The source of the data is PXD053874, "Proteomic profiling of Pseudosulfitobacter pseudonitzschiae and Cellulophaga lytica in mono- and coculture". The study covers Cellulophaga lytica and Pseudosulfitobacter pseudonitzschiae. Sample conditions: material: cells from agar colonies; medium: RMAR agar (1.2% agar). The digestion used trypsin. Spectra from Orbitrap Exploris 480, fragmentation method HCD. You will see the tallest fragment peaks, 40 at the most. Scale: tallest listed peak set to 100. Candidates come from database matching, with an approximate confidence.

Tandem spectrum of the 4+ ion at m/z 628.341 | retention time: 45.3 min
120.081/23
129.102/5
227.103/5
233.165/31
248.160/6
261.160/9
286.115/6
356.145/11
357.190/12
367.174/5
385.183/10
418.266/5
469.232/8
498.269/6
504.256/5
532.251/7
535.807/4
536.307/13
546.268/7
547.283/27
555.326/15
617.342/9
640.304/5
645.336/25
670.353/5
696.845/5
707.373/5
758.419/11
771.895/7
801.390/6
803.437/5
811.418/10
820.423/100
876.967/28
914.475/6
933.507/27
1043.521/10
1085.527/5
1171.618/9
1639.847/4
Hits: {"IFGGGGGVILPEEIKELMDHGITK": "99%"}
Elemental formula: C113H184N28O34S
Intensity explained: 85%
Stretches of unproven order: I1-F2, E13-I14, G21-I22, T23-K24
Fragment ions:
120.081/23 imm. F
129.102/5 y_1-H2O+
227.103/5 int. PE
233.165/31 a_2+
248.160/6 y_2+
261.160/9 b_2+
286.115/6 unknown
356.145/11 int. PEE
357.190/12 b_4-H2O+
367.174/5 unknown
385.183/10 unknown
418.266/5 y_4+
469.232/8 int. LPEE
498.269/6 unknown
504.256/5 unknown
532.251/7 unknown
535.807/4 unknown
536.307/13 unknown
546.268/7 b_7+
547.283/27 y_14+++
555.326/15 y_5+
617.342/9 a_8+
640.304/5 unknown
645.336/25 b_8+
670.353/5 y_6+
696.845/5 unknown
707.373/5 y_12++
758.419/11 b_9+
771.895/7 y_13++
801.390/6 y_7+
803.437/5 unknown
811.418/10 y_14-H2O++
820.423/100 y_14++
876.967/28 y_15++
914.475/6 y_8+
933.507/27 y_16++
1043.521/10 y_9+
1085.527/5 unknown
1171.618/9 y_10+
1639.847/4 y_14+